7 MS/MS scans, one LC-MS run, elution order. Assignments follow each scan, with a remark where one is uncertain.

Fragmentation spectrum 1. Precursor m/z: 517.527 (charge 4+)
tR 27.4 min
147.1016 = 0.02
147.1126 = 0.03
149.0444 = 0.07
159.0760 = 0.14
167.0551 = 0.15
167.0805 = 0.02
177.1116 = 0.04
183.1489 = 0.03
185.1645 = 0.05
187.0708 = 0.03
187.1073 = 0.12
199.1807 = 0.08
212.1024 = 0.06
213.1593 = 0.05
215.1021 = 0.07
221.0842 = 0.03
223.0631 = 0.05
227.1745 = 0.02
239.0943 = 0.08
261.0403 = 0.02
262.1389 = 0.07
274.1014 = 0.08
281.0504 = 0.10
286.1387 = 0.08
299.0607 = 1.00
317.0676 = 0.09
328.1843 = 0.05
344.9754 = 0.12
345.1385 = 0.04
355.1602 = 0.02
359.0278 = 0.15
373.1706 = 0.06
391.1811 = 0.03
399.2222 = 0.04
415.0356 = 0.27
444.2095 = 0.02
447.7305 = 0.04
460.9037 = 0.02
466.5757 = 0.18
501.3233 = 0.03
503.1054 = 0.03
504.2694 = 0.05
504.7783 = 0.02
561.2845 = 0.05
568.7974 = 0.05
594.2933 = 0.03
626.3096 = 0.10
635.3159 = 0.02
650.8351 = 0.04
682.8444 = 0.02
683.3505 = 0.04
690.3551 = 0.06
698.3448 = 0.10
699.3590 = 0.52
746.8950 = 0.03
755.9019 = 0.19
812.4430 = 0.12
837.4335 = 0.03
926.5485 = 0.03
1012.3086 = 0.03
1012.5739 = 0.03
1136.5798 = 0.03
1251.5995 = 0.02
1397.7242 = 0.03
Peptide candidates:
#1 ASADVILPLFRADHGLEDK (confidence 0.99)
Formula: C92H147N25O29; Explained intensity: 39%; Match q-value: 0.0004
Ion assignments:
699.3590,y12^2+
755.9019,y13^2+
466.5757,y12^3+
159.0760,b2
812.4430,y14^2+
698.3448,y6
286.1387,int ADV
274.1014,int SAD
262.1389,y2
212.1024,b3-H2O
690.3551,y12-H2O^2+
373.1706,y3-H2O
561.2845,y5
328.1843,int DVI
504.2694,y4
345.1385,b4
650.8351,y11^2+
399.2222,int ADVI
746.8950,y13-H2O^2+
1397.7242,y12
391.1811,y3
147.1126,y1
594.2933,y10^2+
444.2095,b5

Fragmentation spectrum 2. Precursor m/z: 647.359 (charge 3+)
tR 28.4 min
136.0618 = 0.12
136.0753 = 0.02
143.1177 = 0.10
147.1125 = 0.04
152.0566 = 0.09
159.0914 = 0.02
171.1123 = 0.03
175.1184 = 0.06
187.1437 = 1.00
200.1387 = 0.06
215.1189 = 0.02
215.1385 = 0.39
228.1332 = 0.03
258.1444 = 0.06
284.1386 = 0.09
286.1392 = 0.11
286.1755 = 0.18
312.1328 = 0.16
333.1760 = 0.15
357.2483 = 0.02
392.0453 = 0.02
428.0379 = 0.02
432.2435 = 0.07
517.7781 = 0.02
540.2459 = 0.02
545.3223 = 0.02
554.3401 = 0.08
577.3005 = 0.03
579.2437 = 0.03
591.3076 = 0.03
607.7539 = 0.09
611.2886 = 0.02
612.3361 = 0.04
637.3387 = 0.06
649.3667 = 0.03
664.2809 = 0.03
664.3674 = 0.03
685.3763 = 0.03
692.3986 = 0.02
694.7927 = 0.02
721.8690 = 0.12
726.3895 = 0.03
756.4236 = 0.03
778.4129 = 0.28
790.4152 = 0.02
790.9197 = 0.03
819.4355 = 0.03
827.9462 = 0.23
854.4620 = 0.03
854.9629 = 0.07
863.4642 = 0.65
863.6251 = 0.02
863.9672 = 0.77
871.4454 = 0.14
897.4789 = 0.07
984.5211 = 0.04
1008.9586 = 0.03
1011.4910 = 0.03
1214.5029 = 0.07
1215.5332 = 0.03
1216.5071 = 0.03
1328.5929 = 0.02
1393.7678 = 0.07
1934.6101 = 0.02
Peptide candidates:
#1 TLAVLDQVRDHFLVGEK (confidence 0.99)
Formula: C87H142N24O26; Explained intensity: 70%; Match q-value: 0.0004
Ion assignments:
187.1437,a2
863.9672,y15^2+ isotope
863.4642,y15^2+
215.1385,b2
778.4129,y13^2+
827.9462,y14^2+
286.1755,b3
333.1760,y3
721.8690,y12^2+
286.1392,int VGE
143.1177,int AV-CO
432.2435,y4
897.4789,b16^2+
258.1444,y2-H2O
200.1387,int QV-CO
147.1125,y1
228.1332,int QV
171.1123,int AV
854.4620,y15-H2O^2+
819.4355,y14-NH3^2+
545.3223,y5
692.3986,y6

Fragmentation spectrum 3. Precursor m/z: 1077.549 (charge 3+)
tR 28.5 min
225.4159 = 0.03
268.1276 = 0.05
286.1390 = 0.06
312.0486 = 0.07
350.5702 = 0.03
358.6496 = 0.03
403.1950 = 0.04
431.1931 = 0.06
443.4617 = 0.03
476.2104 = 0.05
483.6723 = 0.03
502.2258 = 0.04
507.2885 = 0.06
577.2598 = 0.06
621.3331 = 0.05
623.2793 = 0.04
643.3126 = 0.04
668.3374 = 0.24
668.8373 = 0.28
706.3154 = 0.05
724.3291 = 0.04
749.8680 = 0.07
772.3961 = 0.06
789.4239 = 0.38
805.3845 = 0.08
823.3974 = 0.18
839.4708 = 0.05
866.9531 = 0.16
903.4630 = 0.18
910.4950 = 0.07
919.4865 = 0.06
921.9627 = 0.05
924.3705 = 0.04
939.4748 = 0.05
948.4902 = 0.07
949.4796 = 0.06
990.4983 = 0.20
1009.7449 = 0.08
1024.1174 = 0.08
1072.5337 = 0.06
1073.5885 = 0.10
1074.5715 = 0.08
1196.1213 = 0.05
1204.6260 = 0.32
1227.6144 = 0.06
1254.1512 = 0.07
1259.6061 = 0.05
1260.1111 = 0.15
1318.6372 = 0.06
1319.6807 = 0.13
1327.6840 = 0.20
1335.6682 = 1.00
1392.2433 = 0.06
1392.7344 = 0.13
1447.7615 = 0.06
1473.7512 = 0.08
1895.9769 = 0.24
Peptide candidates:
#1 TPSYQFVPIRVTGTNAYPTFSNPANFNVK (confidence 0.90)
Formula: C149H220N38O43; Explained intensity: 71%; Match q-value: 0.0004
Ion assignments:
1335.6682,y12
789.4239,y7
1204.6260,y22^2+
668.8373,y12^2+ isotope
1895.9769,b17
668.3374,y12^2+
1327.6840,y24^2+
990.4983,y9
903.4630,y8
823.3974,b7
866.9531,b16^2+
805.3845,b7-H2O
749.8680,y13^2+
948.4902,b17^2+
1254.1512,y23^2+
1318.6372,y12-NH3
507.2885,y4
431.1931,b4-H2O
772.3961,y7-NH3
286.1390,b3
577.2598,b5
939.4748,b17-H2O^2+
706.3154,b6-H2O
268.1276,b3-H2O
476.2104,int PSYQ
621.3331,y5
724.3291,b6
623.2793,int PSYQF

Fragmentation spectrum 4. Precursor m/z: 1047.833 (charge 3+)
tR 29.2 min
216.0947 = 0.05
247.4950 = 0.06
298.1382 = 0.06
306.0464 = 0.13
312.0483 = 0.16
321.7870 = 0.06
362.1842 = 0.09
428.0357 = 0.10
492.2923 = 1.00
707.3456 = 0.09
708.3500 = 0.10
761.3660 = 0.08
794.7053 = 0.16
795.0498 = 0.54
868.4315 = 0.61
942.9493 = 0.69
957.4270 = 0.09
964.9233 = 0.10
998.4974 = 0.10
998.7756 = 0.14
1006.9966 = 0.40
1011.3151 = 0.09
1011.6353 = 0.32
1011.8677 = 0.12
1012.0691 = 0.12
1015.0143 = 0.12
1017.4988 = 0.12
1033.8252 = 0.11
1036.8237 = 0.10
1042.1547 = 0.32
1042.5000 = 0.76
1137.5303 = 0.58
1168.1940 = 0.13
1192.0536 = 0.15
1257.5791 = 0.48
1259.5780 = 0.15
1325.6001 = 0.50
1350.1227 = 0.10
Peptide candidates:
#1 GGVVNAFDREPDRWLGNSTSDNFDLFGR (confidence 0.60)
#2 none of these (confidence 0.40)
Ion assignments:
492.2923,y4
942.9493,y16^2+
868.4315,y7
1137.5303,b21^2+
1325.6001,b24^2+
1257.5791,b12
1042.1547,precursor-NH3^3+
1259.5780,b23-NH3^2+
707.3456,b13^2+
362.1842,y3-NH3

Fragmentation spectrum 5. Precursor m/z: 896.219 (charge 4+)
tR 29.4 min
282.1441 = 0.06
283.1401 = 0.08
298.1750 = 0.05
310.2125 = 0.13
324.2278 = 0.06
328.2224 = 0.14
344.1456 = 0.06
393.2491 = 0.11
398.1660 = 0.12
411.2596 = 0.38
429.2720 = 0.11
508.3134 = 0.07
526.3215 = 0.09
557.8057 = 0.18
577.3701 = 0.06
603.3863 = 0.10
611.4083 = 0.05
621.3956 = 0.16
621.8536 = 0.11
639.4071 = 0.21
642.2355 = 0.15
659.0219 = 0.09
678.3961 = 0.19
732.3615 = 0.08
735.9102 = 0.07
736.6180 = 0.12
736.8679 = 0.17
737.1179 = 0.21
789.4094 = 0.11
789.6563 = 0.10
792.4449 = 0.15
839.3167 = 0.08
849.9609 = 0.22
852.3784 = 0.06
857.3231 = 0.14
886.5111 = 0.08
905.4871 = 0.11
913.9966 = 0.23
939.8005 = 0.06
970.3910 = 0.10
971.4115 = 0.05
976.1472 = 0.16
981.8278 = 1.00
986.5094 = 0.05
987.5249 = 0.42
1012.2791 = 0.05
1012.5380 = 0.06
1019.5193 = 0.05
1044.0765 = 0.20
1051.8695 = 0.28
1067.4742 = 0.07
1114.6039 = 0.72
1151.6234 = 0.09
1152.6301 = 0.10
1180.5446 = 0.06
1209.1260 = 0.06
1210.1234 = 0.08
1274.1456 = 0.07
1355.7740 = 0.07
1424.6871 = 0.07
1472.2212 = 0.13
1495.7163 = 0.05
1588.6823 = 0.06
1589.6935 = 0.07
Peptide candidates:
#1 LLTTPLPGQDEDSQLFQDLDLKPMGGAVRVEAK (confidence 0.99)
Formula: C157H257N41O52S; Explained intensity: 70%; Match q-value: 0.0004
Ion assignments:
981.8278,y27^3+
1114.6039,y11
987.5249,y18^2+
411.2596,b4-H2O
1051.8695,y29^3+
913.9966,y17^2+
849.9609,y16^2+
639.4071,b6
1044.0765,y19^2+
678.3961,y13^2+
557.8057,y11^2+
621.3956,b6-H2O
792.4449,y15^2+
642.2355,int PGQDED
328.2224,b3
1472.2212,y27^2+
310.2125,b3-H2O
398.1660,int PGQD
905.4871,y17-NH3^2+
621.8536,y12^2+
429.2720,b4
526.3215,b5
1151.6234,y21^2+
283.1401,int PGQ
886.5111,y9
1274.1456,b23-H2O^2+
1355.7740,y13
735.9102,y14^2+
508.3134,b5-H2O
1209.1260,y22^2+
344.1456,int DLD
1495.7163,b14
611.4083,a6
1019.5193,y28^3+

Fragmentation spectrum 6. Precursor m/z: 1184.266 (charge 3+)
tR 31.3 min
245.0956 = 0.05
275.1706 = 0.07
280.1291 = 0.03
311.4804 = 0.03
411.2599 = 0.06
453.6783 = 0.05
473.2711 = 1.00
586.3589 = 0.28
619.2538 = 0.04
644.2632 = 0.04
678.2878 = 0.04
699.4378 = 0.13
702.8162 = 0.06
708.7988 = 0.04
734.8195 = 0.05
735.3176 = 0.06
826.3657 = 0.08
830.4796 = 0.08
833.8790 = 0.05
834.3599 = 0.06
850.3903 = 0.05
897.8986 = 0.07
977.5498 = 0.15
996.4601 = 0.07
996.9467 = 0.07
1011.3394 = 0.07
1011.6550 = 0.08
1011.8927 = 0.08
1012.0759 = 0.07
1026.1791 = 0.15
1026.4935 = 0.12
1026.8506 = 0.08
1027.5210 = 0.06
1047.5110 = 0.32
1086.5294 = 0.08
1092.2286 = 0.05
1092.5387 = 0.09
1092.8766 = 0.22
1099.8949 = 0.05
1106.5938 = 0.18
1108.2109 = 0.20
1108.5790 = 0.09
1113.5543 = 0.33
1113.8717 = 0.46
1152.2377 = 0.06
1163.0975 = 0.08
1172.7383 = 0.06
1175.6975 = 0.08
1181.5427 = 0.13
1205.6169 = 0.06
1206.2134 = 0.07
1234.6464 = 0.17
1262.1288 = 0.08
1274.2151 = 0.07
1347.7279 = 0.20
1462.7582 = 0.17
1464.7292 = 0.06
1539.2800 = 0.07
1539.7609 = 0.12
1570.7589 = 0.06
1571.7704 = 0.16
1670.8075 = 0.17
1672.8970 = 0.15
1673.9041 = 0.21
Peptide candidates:
#1 VLPTPM[Oxidation]M[Oxidation]NIINGGAHADNPIDIQEFMILPTGAK (confidence 0.90)
Formula: C156H252N40O48S3; Explained intensity: 40%; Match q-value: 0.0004
Ion assignments:
473.2711,y5
586.3589,y6
1673.9041,y15 isotope
1347.7279,y12
1106.5938,y10
1462.7582,y13
1234.6464,y11
977.5498,y9
1672.8970,y15
699.4378,y7
1539.7609,b28^2+
830.4796,y8
275.1706,y3
1570.7589,y29^2+
411.2599,b4
619.2538,int PM[Oxidation]M[Oxidation]NI

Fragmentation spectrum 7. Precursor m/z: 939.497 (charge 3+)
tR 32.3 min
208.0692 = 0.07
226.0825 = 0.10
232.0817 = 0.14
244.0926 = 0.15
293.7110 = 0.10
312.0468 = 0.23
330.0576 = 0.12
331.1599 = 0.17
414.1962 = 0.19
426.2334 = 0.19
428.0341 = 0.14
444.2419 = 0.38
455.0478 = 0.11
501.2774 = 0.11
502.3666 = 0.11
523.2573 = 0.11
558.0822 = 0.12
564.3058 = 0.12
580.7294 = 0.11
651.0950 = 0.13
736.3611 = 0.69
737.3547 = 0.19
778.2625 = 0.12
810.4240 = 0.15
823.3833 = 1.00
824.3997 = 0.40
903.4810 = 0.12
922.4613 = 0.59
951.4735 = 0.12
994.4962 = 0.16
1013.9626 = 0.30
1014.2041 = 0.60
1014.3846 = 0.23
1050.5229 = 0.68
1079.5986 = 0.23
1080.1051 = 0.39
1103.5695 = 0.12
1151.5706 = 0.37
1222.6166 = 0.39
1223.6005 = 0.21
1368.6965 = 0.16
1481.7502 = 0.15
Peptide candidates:
#1 TTGALPVTVVGEQDIIATGAVSGDELFR (confidence 0.90)
Formula: C123H202N32O43; Explained intensity: 49%; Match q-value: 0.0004
Ion assignments:
823.3833,y7
736.3611,y6
1050.5229,y10
922.4613,y8
1222.6166,y12
444.2419,b5
1151.5706,y11
414.1962,int VGEQ
426.2334,b5-H2O
331.1599,b4
1368.6965,b14
244.0926,int QD
564.3058,y4

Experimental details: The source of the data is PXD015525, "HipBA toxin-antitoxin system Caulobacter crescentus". Source organism: Caulobacter vibrioides NA1000. The study examines three hipBA toxin-antitoxin modules in Caulobacter crescentus and their role in antibiotic persistence and phosphorylation of aminoacyl-tRNA synthetases. These runs are an initial phosphoproteome of unstressed wild-type NA1000 in exponential growth, analysed as strong cation exchange fractions enriched for phosphopeptides. Sample conditions: strain: NA1000; material: cells; genotype: wild type; time: exponential phase; medium: PYE; extract: SCX fraction, IMAC phosphopeptide enrichment. Proteolysis was carried out with trypsin. Tandem mass spectra were obtained on Q Exactive by means of HCD fragmentation.